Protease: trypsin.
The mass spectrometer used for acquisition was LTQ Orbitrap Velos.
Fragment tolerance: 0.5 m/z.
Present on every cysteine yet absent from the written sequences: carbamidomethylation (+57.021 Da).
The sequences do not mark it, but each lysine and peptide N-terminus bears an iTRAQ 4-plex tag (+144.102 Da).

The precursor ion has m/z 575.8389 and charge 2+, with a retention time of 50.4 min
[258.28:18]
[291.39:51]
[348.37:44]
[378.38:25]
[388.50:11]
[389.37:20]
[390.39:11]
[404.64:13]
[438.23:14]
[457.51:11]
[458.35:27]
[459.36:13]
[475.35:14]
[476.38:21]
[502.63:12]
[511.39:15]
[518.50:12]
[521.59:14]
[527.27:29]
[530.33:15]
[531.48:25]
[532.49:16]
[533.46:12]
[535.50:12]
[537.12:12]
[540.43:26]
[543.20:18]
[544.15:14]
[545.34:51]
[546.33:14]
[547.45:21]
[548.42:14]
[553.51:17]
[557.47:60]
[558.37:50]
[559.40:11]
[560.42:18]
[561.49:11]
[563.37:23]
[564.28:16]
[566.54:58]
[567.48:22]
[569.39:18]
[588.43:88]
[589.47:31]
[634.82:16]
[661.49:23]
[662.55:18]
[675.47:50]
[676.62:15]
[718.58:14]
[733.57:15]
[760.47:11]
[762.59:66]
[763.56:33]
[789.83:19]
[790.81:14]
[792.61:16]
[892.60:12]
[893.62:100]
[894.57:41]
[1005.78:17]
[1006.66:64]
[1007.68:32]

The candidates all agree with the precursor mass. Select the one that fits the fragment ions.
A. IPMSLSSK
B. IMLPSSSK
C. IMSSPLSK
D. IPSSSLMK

C, peptide IMSSPLSK. b and y ions matched in the spectrum: 4 for A, 7 for B, 10 for C and 4 for D.

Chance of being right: 98%
Fragment annotation: [(258.28, "b1"), (291.39, "y1"), (378.38, "y2"), (389.37, "b2"), (458.35, "b3-18"), (476.38, "b3"), (563.37, "b4"), (588.43, "y4"), (589.47, "y4 13C"), (675.47, "y5"), (676.62, "y5 13C"), (762.59, "y6"), (763.56, "y6 13C"), (893.62, "y7"), (894.57, "y7 13C")]